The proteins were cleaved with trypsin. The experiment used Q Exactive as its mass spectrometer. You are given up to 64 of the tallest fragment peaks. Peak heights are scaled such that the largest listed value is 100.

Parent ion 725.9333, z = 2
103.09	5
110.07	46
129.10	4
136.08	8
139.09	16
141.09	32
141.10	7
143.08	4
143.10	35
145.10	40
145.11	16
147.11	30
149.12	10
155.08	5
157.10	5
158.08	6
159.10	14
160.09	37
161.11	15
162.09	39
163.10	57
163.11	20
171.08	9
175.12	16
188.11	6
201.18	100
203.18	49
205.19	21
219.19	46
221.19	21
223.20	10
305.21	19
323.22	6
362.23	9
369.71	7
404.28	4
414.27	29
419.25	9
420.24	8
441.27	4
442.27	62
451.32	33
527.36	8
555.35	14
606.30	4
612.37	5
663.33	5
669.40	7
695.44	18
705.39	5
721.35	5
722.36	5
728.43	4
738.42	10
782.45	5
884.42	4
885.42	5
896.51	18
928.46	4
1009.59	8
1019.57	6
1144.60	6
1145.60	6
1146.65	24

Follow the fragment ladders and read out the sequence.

The precursor m/z of 725.9333 at charge 2+ translates to a neutral mass of 1449.852 Da.

y fragments, read from the C-terminus, starting with one water and one proton (19.018):
y1 451.32: +432.30 = K(+304.21)
y3 695.44: +244.12 = a gap, perhaps F + P, or L/I + M
y ion 896.51: +201.07 = a gap, perhaps N + S
y ion 1009.59: +113.08 = L/I
Step from the last y ion to MH+: 441.27 = H with the terminal +304.21

b ladder, read from the N-terminal end, beginning with a proton (1.007):
b1 442.27: +441.26 = H with the terminal +304.21
b2 555.35: +113.08 = L/I
b3 612.37: +57.02 = G
b4 669.40: +57.03 = G

The complement of y 695.44 lies 87.03 from b 669.40: S

Putting the steps together: [+304.2054]-HLGGS<gap 244.12>K[+304.2054]. This is not a full sequence. L is written for L/I.

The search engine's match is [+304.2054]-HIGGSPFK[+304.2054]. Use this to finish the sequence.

The gap of 244.12 is PF, calculated 244.121.
Its calculated mass is 1449.855 Da, and the precursor gives 1449.852.

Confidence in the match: 98%
Annotated peaks: y1 = 451.32, y3 = 695.44, y6 = 896.51, y7 = 1009.59, b1 = 442.27, b2 = 555.35, b3 = 612.37, b4 = 669.40, b5-H2O = 738.42, b5-H2O++ = 369.71, a1 = 414.27, a2 = 527.36, H immonium = 110.07, cleaved tag = 305.21